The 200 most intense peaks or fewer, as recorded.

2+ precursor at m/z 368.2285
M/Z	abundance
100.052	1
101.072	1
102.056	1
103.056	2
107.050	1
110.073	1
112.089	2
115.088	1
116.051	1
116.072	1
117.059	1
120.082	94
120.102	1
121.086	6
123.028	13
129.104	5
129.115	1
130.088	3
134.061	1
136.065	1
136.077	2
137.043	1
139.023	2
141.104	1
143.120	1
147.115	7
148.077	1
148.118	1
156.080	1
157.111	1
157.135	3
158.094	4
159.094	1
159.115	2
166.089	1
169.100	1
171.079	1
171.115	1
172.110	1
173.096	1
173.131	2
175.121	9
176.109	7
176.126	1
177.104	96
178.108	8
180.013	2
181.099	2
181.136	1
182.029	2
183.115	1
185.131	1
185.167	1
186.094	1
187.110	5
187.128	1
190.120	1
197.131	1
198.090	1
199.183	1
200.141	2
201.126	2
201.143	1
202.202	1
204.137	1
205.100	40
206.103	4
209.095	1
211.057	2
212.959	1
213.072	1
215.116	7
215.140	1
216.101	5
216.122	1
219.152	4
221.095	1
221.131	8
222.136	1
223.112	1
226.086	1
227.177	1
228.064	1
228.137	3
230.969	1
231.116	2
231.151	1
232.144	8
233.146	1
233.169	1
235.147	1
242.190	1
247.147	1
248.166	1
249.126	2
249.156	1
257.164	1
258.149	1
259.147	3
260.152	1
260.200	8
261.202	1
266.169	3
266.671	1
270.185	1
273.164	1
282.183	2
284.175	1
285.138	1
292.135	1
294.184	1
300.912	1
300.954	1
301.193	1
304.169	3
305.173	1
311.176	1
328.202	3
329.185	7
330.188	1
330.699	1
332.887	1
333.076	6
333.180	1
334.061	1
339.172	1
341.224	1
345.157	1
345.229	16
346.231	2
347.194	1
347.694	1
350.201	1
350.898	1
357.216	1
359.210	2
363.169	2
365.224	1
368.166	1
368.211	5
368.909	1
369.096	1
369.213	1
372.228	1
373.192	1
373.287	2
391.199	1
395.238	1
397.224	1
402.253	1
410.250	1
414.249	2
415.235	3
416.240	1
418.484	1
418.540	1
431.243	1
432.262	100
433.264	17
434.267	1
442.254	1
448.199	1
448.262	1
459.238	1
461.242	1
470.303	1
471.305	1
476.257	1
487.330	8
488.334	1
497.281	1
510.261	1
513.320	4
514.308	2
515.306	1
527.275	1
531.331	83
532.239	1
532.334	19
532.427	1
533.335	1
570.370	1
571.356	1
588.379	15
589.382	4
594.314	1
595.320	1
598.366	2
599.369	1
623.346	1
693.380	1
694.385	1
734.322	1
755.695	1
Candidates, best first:
1. TFIGGLK [toss-up, 60%]
2. something else [toss-up, 40%]
Labelled peaks: 147.12 y(1)+ +K, 260.20 y(2)+ +L, 487.33 y(5)+ +IGG, 249.13 b(2)+ +TF, 476.26 b(5)+ +IGG, 130.09 y(1)-NH3+, 357.22 y(4)-NH3+, 470.30 y(5)-NH3+, 231.12 b(2)-H2O+, 221.13 a(2)+, 120.08 imm(F), 121.09 imm(F) 13C, 148.12 y(1)+ 13C, 222.14 a(2)+ 13C, 261.20 y(2)+ 13C, 471.31 y(5)-NH3+ 13C, 488.33 y(5)+ 13C

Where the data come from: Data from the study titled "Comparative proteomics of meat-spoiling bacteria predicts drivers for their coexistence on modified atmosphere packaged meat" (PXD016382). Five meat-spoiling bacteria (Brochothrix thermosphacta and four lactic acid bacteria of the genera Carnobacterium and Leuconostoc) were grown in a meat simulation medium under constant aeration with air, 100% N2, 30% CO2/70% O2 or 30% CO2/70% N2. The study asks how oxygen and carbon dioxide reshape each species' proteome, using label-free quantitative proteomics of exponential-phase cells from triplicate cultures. The sample: material: bacterial cells; medium: meat simulation medium; time: exponential growth phase. Proteolysis was carried out with trypsin. The instrument in this experiment was Q Exactive HF-X; ions were fragmented by HCD.